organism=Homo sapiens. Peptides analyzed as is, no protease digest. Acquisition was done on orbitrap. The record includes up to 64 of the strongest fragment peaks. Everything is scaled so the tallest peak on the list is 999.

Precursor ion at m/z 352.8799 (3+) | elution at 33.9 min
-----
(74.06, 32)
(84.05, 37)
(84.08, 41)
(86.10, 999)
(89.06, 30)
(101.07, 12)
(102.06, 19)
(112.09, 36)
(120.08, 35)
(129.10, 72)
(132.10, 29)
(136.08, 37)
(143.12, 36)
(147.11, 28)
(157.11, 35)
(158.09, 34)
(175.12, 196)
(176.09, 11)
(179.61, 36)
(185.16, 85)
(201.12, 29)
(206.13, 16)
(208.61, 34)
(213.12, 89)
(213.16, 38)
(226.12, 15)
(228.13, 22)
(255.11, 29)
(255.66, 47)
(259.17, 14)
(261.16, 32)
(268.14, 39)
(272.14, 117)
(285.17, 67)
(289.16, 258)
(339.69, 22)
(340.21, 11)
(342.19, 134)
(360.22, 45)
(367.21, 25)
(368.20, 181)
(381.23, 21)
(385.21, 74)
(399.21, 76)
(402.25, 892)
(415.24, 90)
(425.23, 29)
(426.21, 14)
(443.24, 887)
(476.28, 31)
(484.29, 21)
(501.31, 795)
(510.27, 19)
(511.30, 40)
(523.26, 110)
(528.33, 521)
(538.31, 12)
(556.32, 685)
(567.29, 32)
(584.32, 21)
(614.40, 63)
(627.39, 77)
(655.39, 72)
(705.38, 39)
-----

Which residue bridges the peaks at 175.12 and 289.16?
The step is 114.04; asparagine (N) has residue mass 114.04 and matches it.

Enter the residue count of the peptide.
It contains 9 residues.

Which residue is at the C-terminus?
R, that is, arginine.

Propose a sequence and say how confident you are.
- RQTGIVLNR (very strong)

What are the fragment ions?
- 175.12: y1
- 289.16: y2
- 402.25: y3
- 501.31: y4
- 614.40: y5
- 285.17: b2
- 443.24: b4
- 556.32: b5
- 655.39: b6
- 157.11: y1-18
- 158.09: y1-17
- 272.14: y2-17
- 484.29: y4-17
- 268.14: b2-17
- 368.20: b3-18
- 425.23: b4-18
- 426.21: b4-17
- 213.12: b4-18^2
- 538.31: b5-18
- 415.24: a4
- 528.33: a5
- 627.39: a6
- 185.16: int(IV-28)
- 213.16: int(IV)
- 228.13: int(LN)
- 74.06: Imm-T
- 84.05: Imm-Q-17
- 86.10: Imm-L/I
- 101.07: Imm-Q
- 112.09: Imm-R-17

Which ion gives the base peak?
m/z 86.10 is due to Imm-L/I, that is, the immonium ion of leucine or isoleucine.

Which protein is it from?
Splicing factor 3B subunit 2 (SF3B2, Q13435), residues 59 to 67.

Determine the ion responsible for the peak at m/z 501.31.
m/z 501.31 is labelled y4, which refers to the last 4 residues (VLNR), charge 1+.

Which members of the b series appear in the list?
b2, b4, b5 and b6.